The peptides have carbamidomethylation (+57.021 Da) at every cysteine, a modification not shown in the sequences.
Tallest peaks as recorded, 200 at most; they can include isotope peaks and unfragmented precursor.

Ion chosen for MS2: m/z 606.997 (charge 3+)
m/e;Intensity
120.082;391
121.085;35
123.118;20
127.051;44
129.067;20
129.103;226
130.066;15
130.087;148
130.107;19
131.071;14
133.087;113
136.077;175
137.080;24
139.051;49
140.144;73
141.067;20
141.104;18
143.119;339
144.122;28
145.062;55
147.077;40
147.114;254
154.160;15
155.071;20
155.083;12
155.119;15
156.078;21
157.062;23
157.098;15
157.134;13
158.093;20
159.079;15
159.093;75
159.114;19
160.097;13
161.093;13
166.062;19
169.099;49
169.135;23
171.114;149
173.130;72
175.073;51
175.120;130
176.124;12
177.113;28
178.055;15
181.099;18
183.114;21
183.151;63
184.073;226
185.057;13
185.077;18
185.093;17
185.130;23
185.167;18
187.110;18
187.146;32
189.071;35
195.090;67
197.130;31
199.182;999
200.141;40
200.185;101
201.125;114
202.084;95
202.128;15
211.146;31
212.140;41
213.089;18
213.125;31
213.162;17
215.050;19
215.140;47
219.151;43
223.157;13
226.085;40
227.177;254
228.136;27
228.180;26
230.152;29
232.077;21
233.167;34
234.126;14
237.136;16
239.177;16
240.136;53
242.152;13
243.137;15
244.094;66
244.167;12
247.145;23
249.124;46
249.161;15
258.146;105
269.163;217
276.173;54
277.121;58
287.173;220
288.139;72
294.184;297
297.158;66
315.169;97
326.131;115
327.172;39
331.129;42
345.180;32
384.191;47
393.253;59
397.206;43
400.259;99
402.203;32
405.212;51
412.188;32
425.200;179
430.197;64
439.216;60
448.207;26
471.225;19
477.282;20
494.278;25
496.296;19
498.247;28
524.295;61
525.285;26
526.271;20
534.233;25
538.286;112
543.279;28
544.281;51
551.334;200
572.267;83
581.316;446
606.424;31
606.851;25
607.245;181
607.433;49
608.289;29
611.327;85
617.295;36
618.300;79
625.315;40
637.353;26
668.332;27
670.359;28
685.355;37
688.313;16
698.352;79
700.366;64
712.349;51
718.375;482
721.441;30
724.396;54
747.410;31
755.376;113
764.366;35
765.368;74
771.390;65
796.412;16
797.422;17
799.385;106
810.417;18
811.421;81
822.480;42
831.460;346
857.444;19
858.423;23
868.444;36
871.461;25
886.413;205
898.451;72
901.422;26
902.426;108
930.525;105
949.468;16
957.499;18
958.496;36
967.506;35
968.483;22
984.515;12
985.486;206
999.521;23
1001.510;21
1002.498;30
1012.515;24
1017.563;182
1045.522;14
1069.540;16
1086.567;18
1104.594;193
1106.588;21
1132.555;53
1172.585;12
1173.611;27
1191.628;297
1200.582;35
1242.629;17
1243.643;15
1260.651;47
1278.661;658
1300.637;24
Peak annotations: 120.082 is immonium F, 121.085 is immonium F 13C, 127.051 is int GS-H2O, 129.103 is y1-H2O, 130.087 is y1-NH3, 130.107 is y1-H2O 13C, 143.119 is int LG-CO, 144.122 is int LG-CO 13C, 145.062 is int GS, 147.077 is int SS-CO, 147.114 is y1, 157.062 is int SS-H2O, 159.114 is int SV-CO, 169.099 is int SV-H2O, 171.114 is int LG, 173.130 is int IS-CO, 175.073 is int SS, 183.114 is int IS-H2O, 184.073 is int GSG-H2O, 185.077 is int GSG-H2O 13C, 185.167 is int VL-CO, 187.110 is int SV, 189.071 is int GM, 195.090 is int HG, 197.130 is y3^2+, 199.182 is a2, 200.185 is a2 13C, 201.125 is int IS, 202.084 is int GSG, 202.128 is int IS 13C, 213.162 is int VL, 219.151 is int VF-CO, 227.177 is b2, 228.180 is b2 13C, 240.136 is int LGS-H2O, 247.145 is int VF, 258.146 is int LGS, 276.173 is y2-H2O, 288.139 is int GMV, 294.184 is y2, 315.169 is int LGSG, 326.131 is int HGM, 345.180 is int SGIS, 393.253 is y3, 425.200 is int HGMV, 439.216 is int LHGM, 524.295 is y4, 581.316 is y5, 718.375 is y6, 831.460 is y7, 871.461 is b10-H2O, 930.525 is y8, 1017.563 is y9, 1104.594 is y10, 1173.611 is y11-H2O, 1191.628 is y11, 1260.651 is y12-H2O, 1278.661 is y12
Peptide call: ILGSGISSSSVLHGMVFK
How sure: 99%
Modifications: none
Theoretical neutral mass: 1817.9710 Da
Explained intensity: 57%
Bonds covered: 13 of 17
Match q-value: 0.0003
Source protein: T-complex protein 1 subunit theta (CCT8, P50990)
Position in protein: 207-224
Precursor neutral mass: 1817.969 Da
Order not fixed by the main ion series: G3-I6

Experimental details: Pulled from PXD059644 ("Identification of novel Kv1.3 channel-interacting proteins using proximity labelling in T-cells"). The sample under study is from Homo sapiens. Proximity-labelling proteomics to find proteins interacting with the Kv1.3 potassium channel in Jurkat T cells. TurboID was fused to the N or C terminus of Kv1.3, or to a C-terminal fusion lacking the PDZ-binding motif, and stably expressed. Biotinylated proteins (streptavidin pull-down) and whole-cell proteomes were compared with untransduced control cells (n=3 per group). Sample conditions: strain: Jurkat clone E6-1; material: cells; medium: RPMI-1640 with 10% FBS. Digestion of the proteins employed trypsin. The spectra were recorded on Q Exactive. Charge deconvolution was applied to those fragments whose charge was readable.